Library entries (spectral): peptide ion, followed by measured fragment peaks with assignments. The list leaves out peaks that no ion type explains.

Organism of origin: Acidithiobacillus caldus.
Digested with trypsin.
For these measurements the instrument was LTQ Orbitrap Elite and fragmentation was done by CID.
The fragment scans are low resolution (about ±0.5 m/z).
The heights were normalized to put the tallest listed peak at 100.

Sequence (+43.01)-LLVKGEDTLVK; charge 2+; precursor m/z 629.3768
270.2 46 b2
369.2 18 b3
460.3 59 y4
461.4 8 y4 isotope
494.9 47 y9^2+
551.4 39 y10^2+
575.4 10 y5
743.5 8 y7-H2O
761.4 100 y7
762.4 36 y7 isotope
798.5 27 b7
799.5 10 b7 isotope
889.5 61 y8
890.5 22 y8 isotope
988.6 20 y9
989.7 6 y9 isotope
Chance of being right: 85%

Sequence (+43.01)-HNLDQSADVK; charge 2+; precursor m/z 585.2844
181.1 22 b1
246.2 88 y2
361.2 40 y3
391.2 28 b3-NH3
408.2 24 b3
506.4 39 b4-NH3
519.3 60 y5
523.3 31 b4
575.8 100 parent-H2O^2+
647.4 47 y6
762.5 60 y7
763.6 30 y7 isotope
875.5 30 y8
907.4 61 b8-NH3
908.4 31 b8-NH3 isotope
924.5 55 b8
925.4 16 b8 isotope
989.6 77 y9
990.7 27 y9 isotope
1023.5 17 b9
Chance of being right: 90%